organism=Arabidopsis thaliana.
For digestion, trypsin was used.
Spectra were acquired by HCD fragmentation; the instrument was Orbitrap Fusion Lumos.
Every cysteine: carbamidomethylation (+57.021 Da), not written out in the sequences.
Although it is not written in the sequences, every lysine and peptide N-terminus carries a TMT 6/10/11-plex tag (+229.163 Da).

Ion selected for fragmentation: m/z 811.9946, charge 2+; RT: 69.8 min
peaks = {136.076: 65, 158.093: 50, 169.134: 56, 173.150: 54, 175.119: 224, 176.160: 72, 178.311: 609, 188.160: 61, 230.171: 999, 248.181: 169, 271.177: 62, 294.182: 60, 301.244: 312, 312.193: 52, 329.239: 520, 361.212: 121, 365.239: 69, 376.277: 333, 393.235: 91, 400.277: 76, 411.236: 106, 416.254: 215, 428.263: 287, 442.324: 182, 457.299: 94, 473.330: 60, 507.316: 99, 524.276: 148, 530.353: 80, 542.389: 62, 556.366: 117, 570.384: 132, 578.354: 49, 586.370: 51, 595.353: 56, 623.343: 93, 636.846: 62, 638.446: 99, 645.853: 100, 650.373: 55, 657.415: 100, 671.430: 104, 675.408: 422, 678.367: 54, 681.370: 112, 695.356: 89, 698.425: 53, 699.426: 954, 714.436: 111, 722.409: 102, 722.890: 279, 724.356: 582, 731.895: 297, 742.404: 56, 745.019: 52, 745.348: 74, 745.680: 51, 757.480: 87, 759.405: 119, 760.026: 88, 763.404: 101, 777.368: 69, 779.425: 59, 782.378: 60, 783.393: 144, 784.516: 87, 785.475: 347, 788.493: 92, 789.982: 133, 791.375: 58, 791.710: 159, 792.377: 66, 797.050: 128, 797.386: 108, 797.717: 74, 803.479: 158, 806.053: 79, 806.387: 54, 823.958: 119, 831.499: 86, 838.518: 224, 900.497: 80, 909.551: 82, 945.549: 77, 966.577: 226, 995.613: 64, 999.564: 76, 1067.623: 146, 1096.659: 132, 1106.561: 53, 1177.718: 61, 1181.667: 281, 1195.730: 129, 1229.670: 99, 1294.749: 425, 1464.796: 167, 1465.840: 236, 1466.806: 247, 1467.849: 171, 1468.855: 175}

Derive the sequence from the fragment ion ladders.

The neutral mass of the precursor (m/z 811.9946, 2+) is 1621.975 Da.

y series | from C-terminus | start H2O + H+ (19.018):
y1 175.119: +156.101 = R
y(n) 428.263: +253.144 = a gap, perhaps P + R
y(n) 838.518: +410.255 = a gap that this step does not resolve
y(n) 909.551: +71.033 = A
y(n) 966.577: +57.026 = G
y(n) 1067.623: +101.046 = T
y(n) 1181.667: +114.044 = N
y(n) 1294.749: +113.082 = L/I
Gap between the last y ion and the whole peptide (MH+): 328.23 = V with the terminal +229.16

The b ladder begins at 1.007 (a proton) and is read from the N-terminus:
b1 329.239: +328.232 = V with the terminal +229.16
b2 442.324: +113.085 = L/I
b3 556.366: +114.042 = N
b4 657.415: +101.049 = T
b5 714.436: +57.021 = G
b6 785.475: +71.039 = A
b8 995.613: +210.138 = a gap, perhaps L/I + P
b9 1096.659: +101.046 = T
b10 1195.730: +99.071 = V

Result: VLNTGA{210.138}TV{253.144}R, incomplete where a mass is shown. Any L could be I.

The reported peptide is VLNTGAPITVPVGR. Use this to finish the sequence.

- PI: calculated 210.137, observed 210.138
- PVG: calculated 253.143, observed 253.144
The whole peptide comes to 1621.972 Da, against 1621.975 measured.

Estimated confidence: 99%
Assigned peaks: y1 +R = 175.119 | y4 +PVG = 428.263 | y8 = 838.518 | y9 +A = 909.551 | y10 +G = 966.577 | y11 +T = 1067.623 | y12 +N = 1181.667 | y13 +L = 1294.749 | b1 +V = 329.239 | b2 +L = 442.324 | b3 +N = 556.366 | b4 +T = 657.415 | b5 +G = 714.436 | b6 +A = 785.475 | b8 +PI = 995.613 | b9 +T = 1096.659 | b10 +V = 1195.730 | y1-17 = 158.093 | y4-17 = 411.236 | b10-18 = 1177.718 | a1 = 301.244 | a6 = 757.480 | precursor-17^2 = 803.479 | PIT-18 internal = 294.182 | PIT internal = 312.193 | tag ion = 230.171